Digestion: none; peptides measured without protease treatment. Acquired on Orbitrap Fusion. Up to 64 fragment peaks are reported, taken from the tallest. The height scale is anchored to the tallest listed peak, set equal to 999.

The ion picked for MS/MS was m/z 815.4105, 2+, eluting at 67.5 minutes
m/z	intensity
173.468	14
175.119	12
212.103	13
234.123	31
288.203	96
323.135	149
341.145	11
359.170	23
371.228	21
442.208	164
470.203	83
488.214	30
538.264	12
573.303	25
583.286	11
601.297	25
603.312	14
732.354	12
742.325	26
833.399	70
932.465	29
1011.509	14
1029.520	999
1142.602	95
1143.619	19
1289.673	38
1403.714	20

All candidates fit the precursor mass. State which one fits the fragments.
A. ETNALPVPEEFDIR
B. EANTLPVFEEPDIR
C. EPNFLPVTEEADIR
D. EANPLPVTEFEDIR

C fits best.

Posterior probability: 0.99
Marked peaks:
ion	m/z
y1	175.12
PN internal	212.10
y2	288.20
b3-H2O	323.14
b3	341.15
PNF internal	359.17
b4-H2O	470.20
b4	488.21
a5	573.30
b5-H2O	583.29
b5	601.30
y5	603.31
y6	732.35
y7	833.40
y8	932.47
y9-H2O	1011.51
y9	1029.52
y10	1142.60
y11	1289.67
y12	1403.71